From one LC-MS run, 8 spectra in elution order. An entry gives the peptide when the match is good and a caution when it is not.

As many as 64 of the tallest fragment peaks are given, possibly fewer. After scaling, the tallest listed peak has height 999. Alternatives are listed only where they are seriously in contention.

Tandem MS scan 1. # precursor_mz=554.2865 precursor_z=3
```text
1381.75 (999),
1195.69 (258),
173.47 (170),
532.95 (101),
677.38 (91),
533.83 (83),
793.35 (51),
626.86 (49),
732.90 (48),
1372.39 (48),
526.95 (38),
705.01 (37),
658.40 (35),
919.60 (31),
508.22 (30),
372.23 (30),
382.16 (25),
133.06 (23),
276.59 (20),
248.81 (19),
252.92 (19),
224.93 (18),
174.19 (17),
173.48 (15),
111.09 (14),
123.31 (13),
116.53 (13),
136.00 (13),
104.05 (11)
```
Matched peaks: {"y1+": 133.06, "b10++": 533.83, "b11+": 1195.69, "b12++": 626.86, "b13+": 1381.75, "p-CH4SO+++": 532.95, "imm M": 104.05}
Best match: REARAKVIAAEGEM[Oxidation]N [0.45]; else REARAKVLAAEGEM[Oxidation]N [0.45]
The I/L forms fit the peaks equally well.
Neutral mass: 1659.838 Da

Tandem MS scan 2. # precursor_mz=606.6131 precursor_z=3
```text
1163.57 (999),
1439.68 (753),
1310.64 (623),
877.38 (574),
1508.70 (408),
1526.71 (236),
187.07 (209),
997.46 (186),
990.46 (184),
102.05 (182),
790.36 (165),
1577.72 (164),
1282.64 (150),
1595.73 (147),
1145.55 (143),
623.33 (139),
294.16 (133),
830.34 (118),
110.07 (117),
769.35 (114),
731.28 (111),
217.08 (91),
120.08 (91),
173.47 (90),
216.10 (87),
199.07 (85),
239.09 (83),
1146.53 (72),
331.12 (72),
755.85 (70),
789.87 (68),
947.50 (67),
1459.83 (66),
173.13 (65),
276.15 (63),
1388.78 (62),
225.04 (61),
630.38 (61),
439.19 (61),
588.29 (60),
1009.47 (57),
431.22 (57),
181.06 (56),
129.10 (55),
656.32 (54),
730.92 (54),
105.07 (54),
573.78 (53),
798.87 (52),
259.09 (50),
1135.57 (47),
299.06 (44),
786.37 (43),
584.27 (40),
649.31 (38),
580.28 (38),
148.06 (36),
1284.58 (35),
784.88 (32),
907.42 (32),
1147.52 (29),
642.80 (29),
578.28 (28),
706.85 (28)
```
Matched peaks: {"b3+": 294.16, "b4+": 431.22, "b5+": 578.28, "b9+": 947.50, "b11+": 1163.57, "b12+": 1310.64, "b13+": 1439.68, "b14+": 1526.71, "y2-H2O+": 187.07, "b3-H2O+": 276.15, "b11-H2O+": 1145.55, "b14-H2O+": 1508.70, "b15-H2O+": 1595.73, "a2+": 129.10, "a11+": 1135.57, "a12+": 1282.64, "int(SE-H2O)": 199.07, "int(SE)": 217.08, "imm E": 102.05, "imm H": 110.07, "imm F": 120.08}
Best match: GVHHFARAASEFESSEG [0.99]
Neutral mass: 1816.817 Da

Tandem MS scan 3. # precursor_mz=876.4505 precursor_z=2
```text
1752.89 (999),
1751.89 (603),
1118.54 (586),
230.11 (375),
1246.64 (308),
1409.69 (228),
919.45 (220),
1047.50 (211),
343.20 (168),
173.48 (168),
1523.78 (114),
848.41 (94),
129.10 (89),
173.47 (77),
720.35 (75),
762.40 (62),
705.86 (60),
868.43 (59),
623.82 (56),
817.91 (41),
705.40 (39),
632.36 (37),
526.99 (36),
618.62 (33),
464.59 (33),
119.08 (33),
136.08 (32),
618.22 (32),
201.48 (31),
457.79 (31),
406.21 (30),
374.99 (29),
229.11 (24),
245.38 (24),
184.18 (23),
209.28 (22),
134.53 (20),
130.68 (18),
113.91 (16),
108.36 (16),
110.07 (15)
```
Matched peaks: {"y6+": 720.35, "y7+": 848.41, "y8+": 919.45, "y9+": 1047.50, "y10+": 1118.54, "y11+": 1246.64, "y11++": 623.82, "y12+": 1409.69, "b2+": 230.11, "b3+": 343.20, "b6+": 705.40, "p+": 1751.89, "imm Y": 136.08, "p+ isotope": 1752.89}
Best match: TQIYKAQAQTDRESL [0.99]
Neutral mass: 1750.886 Da

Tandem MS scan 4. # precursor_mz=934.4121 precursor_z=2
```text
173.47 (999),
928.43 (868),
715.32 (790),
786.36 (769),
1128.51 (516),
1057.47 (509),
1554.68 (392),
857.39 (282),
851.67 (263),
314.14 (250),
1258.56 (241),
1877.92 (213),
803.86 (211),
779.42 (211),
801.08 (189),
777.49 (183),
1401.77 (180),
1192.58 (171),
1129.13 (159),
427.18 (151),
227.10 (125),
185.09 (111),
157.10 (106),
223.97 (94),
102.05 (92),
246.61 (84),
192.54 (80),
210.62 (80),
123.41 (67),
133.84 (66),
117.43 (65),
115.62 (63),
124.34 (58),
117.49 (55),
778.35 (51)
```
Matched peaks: {"y7+": 715.32, "y8+": 786.36, "y9+": 857.39, "y10+": 928.43, "y11+": 1057.47, "y12+": 1128.51, "y16+": 1554.68, "b2+": 185.09, "b3+": 314.14, "a2+": 157.10, "int(PE)": 227.10, "int(EPEA)": 427.18, "imm E": 102.05}
Best match: SPEPEAEAEAAAGPGPCER [0.90]
Neutral mass: 1866.810 Da

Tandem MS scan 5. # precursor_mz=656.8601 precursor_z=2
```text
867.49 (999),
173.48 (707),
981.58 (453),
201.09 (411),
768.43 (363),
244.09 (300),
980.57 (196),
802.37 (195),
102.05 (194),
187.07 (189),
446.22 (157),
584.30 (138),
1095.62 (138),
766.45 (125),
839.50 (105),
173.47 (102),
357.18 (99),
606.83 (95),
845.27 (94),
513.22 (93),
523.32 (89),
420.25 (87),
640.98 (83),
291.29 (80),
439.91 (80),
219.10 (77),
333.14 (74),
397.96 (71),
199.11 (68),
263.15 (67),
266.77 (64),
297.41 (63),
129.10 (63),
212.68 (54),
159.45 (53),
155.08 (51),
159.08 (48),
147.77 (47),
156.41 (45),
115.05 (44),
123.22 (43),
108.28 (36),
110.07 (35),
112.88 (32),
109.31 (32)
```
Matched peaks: {"y2+": 219.10, "y4+": 333.14, "y5+": 446.22, "b2+": 199.11, "b5+": 584.30, "b7+": 768.43, "b8+": 867.49, "b9+": 980.57, "y2-H2O+": 201.09, "y9-H2O+": 839.50, "y9-H2O++": 420.25, "int(GG)": 115.05, "int(GE-CO)": 159.08, "int(GE)": 187.07, "int(GGE)": 244.09, "int(IGGE)": 357.18, "imm E": 102.05}
Best match: TPEQKALVIGGEA [0.99]
Neutral mass: 1311.706 Da

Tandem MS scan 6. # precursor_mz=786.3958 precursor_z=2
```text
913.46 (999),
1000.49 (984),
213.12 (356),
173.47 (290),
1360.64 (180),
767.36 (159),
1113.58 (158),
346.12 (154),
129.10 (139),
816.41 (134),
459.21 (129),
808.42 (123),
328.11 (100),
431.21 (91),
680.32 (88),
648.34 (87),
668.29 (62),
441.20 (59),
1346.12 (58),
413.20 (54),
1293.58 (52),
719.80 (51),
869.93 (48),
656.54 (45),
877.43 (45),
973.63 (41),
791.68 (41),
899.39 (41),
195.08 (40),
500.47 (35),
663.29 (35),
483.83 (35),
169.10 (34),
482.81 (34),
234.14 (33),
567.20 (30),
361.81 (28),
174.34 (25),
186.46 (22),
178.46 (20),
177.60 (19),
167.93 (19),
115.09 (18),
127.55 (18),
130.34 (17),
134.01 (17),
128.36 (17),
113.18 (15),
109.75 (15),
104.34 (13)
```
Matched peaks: {"y2+": 234.14, "y7+": 816.41, "y8+": 913.46, "y9+": 1000.49, "y10+": 1113.58, "b3+": 346.12, "b4+": 459.21, "b3-H2O+": 328.11, "b4-H2O+": 441.20, "a4+": 431.21, "int(PPQEEV)": 680.32}
Best match: ETDLISPPQEEVKS [0.90]
Neutral mass: 1570.777 Da

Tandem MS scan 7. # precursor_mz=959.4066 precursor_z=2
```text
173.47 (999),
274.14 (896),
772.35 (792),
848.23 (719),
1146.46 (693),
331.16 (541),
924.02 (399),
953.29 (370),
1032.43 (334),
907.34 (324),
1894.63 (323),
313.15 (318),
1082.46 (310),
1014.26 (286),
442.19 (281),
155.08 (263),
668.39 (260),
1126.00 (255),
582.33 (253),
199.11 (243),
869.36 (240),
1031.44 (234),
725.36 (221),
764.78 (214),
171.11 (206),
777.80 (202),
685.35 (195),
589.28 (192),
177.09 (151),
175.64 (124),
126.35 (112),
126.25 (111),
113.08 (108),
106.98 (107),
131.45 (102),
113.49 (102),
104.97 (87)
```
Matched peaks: {"y2+": 177.09, "y3+": 274.14, "y4+": 331.16, "y8+": 772.35, "b10+": 1031.44, "b11+": 1146.46, "y4-H2O+": 313.15, "y5-H2O+": 442.19, "y9-H2O+": 869.36, "b11-CH4SO+": 1082.46}
Best match: M[Oxidation]PESEGPSSLDPSQEGPTG [0.90]
Neutral mass: 1916.799 Da

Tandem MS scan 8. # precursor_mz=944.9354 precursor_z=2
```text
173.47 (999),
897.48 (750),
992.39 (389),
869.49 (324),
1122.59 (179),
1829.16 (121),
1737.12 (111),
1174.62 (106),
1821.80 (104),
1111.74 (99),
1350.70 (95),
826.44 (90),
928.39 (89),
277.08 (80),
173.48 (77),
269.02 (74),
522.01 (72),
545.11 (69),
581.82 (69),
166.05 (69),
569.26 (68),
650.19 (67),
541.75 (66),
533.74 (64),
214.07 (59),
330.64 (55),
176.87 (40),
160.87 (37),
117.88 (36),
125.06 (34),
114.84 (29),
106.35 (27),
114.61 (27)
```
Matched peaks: {"y1+": 166.05, "y8+": 992.39, "b8+": 826.44, "b9+": 897.48, "b11+": 1122.59, "b13+": 1350.70, "y2-H2O+": 277.08, "y8-CH4SO+": 928.39, "a9+": 869.49, "int(PQLDD)": 569.26}
Best match: DRAPLTATAPQLDDEEM[Oxidation] [0.90]
Neutral mass: 1887.856 Da

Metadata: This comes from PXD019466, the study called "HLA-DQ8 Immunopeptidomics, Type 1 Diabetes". In terms of species, the sample is from Homo sapiens. Cells lysed, HLA-DQ purified with anti-DQ antibody (SPV-L3), peptides eluted with acetic acid, RP-HPLC fractionated, concatenated fractions analysed by nanoLC on Orbitrap Fusion, data-dependent acquisition. Digestion enzyme: none used. Spectra were acquired on Orbitrap Fusion.